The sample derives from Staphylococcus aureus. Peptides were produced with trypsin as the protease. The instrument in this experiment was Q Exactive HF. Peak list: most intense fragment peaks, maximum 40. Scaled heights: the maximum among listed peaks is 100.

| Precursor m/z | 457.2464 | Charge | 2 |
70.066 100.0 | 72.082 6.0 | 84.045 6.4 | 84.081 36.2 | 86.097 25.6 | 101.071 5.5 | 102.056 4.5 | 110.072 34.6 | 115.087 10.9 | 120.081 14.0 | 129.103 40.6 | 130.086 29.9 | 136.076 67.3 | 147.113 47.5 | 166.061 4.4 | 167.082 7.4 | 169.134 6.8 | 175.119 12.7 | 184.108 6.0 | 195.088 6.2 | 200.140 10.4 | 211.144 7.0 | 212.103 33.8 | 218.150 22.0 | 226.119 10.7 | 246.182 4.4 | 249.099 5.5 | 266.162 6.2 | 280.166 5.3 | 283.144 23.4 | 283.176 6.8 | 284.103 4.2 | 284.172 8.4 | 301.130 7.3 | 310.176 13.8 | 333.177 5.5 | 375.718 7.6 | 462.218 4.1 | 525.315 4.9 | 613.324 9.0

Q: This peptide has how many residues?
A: Peptide length = 7 residues.

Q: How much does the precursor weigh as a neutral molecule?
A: In daltons, 912.478, from (m/z − 1.00728) × 2.

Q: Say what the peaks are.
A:
147.11,y1
284.17,y2
525.32,y4
375.72,y6^2
129.10,y1-H2O
130.09,y1-NH3
266.16,y2-H2O
226.12,internal PQ
70.07,imm. P
84.05,imm. Q-NH3
84.08,imm. K-NH3
86.10,imm. L/I
101.07,imm. Q
110.07,imm. H
136.08,imm. Y

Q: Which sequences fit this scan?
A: YPQIQHK
Assignment confidence: 95%
Alternative assignments: none in contention

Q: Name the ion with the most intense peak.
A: Peak at m/z 70.066, assigned imm. P: the immonium ion of proline.

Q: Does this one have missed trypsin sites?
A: No missed sites.

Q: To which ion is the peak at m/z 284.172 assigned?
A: m/z 284.172, ion y2, the last 2 residues (HK), charge 1+.

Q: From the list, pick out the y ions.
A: y1, y2, y4 and y6.